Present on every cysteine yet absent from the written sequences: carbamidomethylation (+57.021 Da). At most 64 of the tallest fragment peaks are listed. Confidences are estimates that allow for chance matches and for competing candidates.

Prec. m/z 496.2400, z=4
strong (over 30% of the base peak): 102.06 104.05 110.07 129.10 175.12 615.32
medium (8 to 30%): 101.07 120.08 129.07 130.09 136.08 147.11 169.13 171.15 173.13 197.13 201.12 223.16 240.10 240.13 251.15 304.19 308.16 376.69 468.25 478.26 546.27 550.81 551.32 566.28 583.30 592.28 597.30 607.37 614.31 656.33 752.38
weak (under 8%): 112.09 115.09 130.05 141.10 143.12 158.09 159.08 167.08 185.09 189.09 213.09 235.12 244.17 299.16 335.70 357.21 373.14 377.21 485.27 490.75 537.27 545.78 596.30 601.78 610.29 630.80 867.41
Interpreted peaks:
| m/z | ion |
|---|---|
| 175.12 | y1 |
| 377.21 | y3 |
| 478.26 | y4 |
| 615.32 | y5 |
| 308.16 | y5++ |
| 752.38 | y6 |
| 376.69 | y6++ |
| 867.41 | y7 |
| 490.75 | y8++ |
| 357.21 | b3 |
| 485.27 | b4 |
| 614.31 | b5 |
| 158.09 | y1-NH3 |
| 299.16 | y5-H2O++ |
| 545.78 | y9-H2O++ |
| 546.27 | y9-NH3++ |
| 610.29 | y10-H2O++ |
| 468.25 | b4-NH3 |
| 596.30 | b5-H2O |
| 597.30 | b5-NH3 |
| 373.14 | int. DQE |
| 101.07 | imm(Q) |
| 102.06 | imm(E) |
| 104.05 | imm(M) |
| 110.07 | imm(H) |
| 112.09 | imm(R-NH3) |
Interpretation: KLDQEMEQLN(deam)HHTTTR - 98%
Calculated monoisotopic mass: 1980.9323 Da; Precursor error: -0.7 ppm; Organism: Homo sapiens; Order not shown by the fragments: K1-D3, M6-Q8

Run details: Origin (species): Homo sapiens. Experimental condition: material: peripheral blood mononuclear cells; treatment: untreated control; extract: nuclear proteins; method: Q Exactive LC-MS/MS. Protein digestion was performed with trypsin. Fragmentation type: HCD.